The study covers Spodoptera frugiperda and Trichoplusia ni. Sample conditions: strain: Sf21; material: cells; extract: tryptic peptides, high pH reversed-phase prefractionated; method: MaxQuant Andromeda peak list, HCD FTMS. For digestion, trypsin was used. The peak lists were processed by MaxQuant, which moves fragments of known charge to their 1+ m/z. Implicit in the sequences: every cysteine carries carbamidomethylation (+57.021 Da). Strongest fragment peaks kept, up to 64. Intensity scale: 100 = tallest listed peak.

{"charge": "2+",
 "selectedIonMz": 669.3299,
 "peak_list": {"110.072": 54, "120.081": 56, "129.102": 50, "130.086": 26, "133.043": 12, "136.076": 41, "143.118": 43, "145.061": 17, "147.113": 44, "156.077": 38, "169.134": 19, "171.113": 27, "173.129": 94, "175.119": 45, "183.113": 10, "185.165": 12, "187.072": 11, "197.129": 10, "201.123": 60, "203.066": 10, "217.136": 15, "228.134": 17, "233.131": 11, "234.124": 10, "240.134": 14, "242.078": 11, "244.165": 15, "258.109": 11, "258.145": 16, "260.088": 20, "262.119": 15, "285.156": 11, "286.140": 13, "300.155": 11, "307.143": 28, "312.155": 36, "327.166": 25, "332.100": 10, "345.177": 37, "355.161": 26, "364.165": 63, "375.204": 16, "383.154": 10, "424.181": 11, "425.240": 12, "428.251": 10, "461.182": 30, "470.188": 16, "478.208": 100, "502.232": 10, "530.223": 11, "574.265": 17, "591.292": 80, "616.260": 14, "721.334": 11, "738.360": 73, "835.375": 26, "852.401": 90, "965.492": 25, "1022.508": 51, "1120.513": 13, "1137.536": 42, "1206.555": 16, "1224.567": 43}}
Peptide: ISN(+0.98)GLNFLNGCK
How sure: 0.99
Runners-up: none close
Modified residues: deamidation on N3
Matched intensity: 71%
Bond coverage: 11 of 11
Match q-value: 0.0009
Precursor neutral mass: 1336.645 Da
Identified fragments:
y1	147.11
y2	307.14
y3	364.17
y4	478.21
y5	591.29
y6	738.36
y7	852.40
y8	965.49
y9	1022.51
y10	1137.54
y11	1224.57
b2	201.12
y1-H2O	129.10
y1-NH3	130.09
y4-NH3	461.18
y5-NH3	574.27
y6-NH3	721.33
y7-NH3	835.38
y10-NH3	1120.51
y11-H2O	1206.56
b2-H2O	183.11
b4-H2O	355.16
a2	173.13
internal GL-CO	143.12
internal GL	171.11
internal SN(+0.98)	203.07
internal LN	228.13
internal NF-CO	234.12
internal SN(+0.98)G-H2O	242.08
internal SN(+0.98)G	260.09
internal NF	262.12
internal GLN	285.16
internal N(+0.98)GL	286.14
internal NGC	332.10
internal LNF	375.20
imm F	120.08
imm C(cam)	133.04